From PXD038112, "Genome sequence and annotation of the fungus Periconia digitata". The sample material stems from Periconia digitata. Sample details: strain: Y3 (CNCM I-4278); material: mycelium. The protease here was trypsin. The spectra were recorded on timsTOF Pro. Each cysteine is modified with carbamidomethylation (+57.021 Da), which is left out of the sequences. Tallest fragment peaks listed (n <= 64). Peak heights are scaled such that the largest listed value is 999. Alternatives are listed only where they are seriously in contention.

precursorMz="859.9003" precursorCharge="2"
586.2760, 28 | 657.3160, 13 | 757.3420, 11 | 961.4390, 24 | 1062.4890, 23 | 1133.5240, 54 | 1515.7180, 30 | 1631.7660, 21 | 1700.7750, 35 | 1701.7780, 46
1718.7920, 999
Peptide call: SPTNSVATGFYQTSMK
Confidence: very likely
Also possible: n/a
Elemental formula: C74H115N19O26S; Calculated monoisotopic mass: 1717.7981 Da; Mass error: -7.0 ppm; Intensity explained: 90%; Backbone bonds with an ion: 4 of 15; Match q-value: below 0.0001; From protein: PCI domain-containing protein (PDIGIT_LOCUS7693, A0A9W4UER1); Species: Periconia digitata; Order not fixed by the main ion series: P2-V6, G9-K16
Identified fragments:
586.2760, 28 [b6] | 657.3160, 13 [b7] | 757.3420, 11 [?] | 961.4390, 24 [y8] | 1062.4890, 23 [y9] | 1133.5240, 54 [y10] | 1515.7180, 30 [?] | 1631.7660, 21 [y15] | 1700.7750, 35 [?] | 1701.7780, 46 [?]
1718.7920, 999 [precursor]